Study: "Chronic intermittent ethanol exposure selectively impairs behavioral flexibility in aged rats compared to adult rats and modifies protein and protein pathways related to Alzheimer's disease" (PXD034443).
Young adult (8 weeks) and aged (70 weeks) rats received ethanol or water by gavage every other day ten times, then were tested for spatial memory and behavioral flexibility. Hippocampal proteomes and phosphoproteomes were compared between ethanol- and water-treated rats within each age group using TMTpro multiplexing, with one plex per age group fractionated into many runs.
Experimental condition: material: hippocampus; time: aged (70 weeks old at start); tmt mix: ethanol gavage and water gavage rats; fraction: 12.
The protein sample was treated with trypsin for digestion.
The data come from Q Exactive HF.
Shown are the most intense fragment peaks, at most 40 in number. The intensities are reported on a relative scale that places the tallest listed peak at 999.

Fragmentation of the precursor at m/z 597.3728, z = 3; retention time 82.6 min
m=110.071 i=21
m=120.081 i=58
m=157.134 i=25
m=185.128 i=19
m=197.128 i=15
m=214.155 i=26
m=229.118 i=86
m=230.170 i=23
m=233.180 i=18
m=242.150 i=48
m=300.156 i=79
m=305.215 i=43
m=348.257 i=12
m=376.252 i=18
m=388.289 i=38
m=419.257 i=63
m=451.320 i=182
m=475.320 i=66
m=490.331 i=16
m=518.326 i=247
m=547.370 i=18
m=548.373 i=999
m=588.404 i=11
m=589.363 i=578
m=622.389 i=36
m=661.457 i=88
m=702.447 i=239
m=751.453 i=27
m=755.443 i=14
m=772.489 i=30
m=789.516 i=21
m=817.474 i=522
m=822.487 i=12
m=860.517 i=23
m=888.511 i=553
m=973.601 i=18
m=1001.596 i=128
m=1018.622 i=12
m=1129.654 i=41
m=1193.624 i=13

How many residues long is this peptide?
Length: 11 residues.

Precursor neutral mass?
First m/z − 1.00728, then × 3: 1789.097 Da.

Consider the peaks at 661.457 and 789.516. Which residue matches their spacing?
The difference is 128.059, which corresponds to glutamine (Q), residue mass 128.059.

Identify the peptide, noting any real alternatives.
(tmtpro)-NVALDALQLPK(tmtpro) 0.99

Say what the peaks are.
451.320 is y1, 548.373 is y2, 661.457 is y3, 789.516 is y4, 419.257 is b1, 518.326 is b2, 589.363 is b3, 702.447 is b4, 817.474 is b5, 888.511 is b6, 1001.596 is b7, 1129.654 is b8, 772.489 is y4-NH3, 490.331 is a2, 860.517 is a6, 973.601 is a7, 157.134 is internal AL-CO, 185.128 is internal AL, 214.155 is internal LQ-CO, 229.118 is internal LD, 242.150 is internal LQ, 300.156 is internal ALD, 305.215 is intact tag

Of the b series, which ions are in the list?
b1, b2, b3, b4, b5, b6, b7 and b8.

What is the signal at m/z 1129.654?
At m/z 1129.654 the ion is b8, which denotes the first 8 residues (NVALDALQ), charge 1+.